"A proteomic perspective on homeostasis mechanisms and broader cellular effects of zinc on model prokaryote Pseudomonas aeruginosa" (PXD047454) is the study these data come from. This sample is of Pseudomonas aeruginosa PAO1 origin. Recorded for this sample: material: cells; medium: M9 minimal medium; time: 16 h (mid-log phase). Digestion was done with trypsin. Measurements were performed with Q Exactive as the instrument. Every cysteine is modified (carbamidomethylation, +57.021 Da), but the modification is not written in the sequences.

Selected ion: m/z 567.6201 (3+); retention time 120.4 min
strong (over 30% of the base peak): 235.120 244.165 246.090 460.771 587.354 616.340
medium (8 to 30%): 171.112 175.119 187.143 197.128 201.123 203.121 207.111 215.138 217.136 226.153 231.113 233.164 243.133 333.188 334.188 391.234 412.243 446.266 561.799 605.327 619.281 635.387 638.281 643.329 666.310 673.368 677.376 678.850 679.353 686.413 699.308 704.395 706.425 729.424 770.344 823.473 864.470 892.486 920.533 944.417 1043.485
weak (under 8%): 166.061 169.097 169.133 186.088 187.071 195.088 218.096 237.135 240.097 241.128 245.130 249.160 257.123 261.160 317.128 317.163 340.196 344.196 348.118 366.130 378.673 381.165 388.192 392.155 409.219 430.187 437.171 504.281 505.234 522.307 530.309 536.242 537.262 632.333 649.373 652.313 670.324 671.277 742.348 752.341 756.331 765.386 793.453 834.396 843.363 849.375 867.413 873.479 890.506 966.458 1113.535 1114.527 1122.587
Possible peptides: {"GGMVAYSDPHVPVFPK": "99%"}
Mods: none
Chemical formula: C79H117N19O21S
Calculated mass: 1699.8392 Da
Precursor mass error: -0.4 ppm
Explained intensity: 38%
Backbone bonds with an ion: 9 of 15
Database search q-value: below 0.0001
Protein's organism: Pseudomonas aeruginosa
Residues the ladder does not order: G1-M3, S7-D8, H10-V11, P12-V13, P15-K16
Ion assignments: 244.165 -> y2 | 391.234 -> y3 | 587.354 -> y5 | 823.473 -> y7 | 412.243 -> y7 2+ | 920.533 -> y8 | 460.771 -> y8 2+ | 1122.587 -> y10 | 561.799 -> y10 2+ | 643.329 -> y11 2+ | 678.850 -> y12 2+ | 246.090 -> b3 | 226.153 -> y2-H2O | 218.096 -> a3 | 334.188 -> internal PHV | 344.196 -> internal PVF | 348.118 -> internal YSD-H2O | 366.130 -> internal YSD | 530.309 -> internal PHVPV | 677.376 -> internal PHVPVF | 679.353 -> y12 2+ M+1
Likely interfering peptide: HGWWVVAQQQVTSHNGDASR (4+, m/z 566.52): 175.119 -> y1 | 195.088 -> b2 | 333.188 -> y3 | 381.165 -> b3 | 505.234 -> y5 | 619.281 -> y6 | 666.310 -> b5 | 756.331 -> y7 | 765.386 -> b6 | 843.363 -> y8 | 944.417 -> y9 | 1043.485 -> y10